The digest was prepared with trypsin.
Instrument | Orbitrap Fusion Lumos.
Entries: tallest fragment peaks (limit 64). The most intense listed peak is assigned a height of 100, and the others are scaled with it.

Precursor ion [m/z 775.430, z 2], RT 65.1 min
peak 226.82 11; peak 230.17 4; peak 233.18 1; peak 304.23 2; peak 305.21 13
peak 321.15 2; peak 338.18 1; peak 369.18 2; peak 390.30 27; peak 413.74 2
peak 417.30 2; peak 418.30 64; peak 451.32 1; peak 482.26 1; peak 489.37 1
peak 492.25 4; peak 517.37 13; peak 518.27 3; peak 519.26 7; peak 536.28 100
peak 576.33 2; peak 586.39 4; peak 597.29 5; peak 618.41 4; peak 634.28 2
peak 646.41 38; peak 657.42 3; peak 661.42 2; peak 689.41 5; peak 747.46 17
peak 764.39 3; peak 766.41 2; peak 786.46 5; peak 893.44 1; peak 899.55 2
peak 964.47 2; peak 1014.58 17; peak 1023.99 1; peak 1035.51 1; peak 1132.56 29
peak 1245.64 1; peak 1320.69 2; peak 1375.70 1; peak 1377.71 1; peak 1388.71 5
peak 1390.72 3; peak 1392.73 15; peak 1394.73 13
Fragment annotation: 305.21 -> intact tag; 321.15 -> y2-17; 338.18 -> y2; 369.18 -> int PAAE; 390.30 -> a1; 418.30 -> b1; 482.26 -> int PAAEI; 518.27 -> y4-18; 519.26 -> y4-17; 536.28 -> y4; 586.39 -> b3; 597.29 -> int PAAEID; 634.28 -> y5-17; 657.42 -> b4; 764.39 -> y6; 786.46 -> b5; 893.44 -> y7; 899.55 -> b6; 964.47 -> y8; 1014.58 -> b7; 1035.51 -> y9; 1132.56 -> y10
Best hit: [+304.2071]-LPAAEIDPTYR 99%
Formula: C64[13C]7H113N15[15N]2O21; Theoretical neutral mass: 1548.8472 Da; Explained intensity: 66%; Measured neutral mass: 1548.845 Da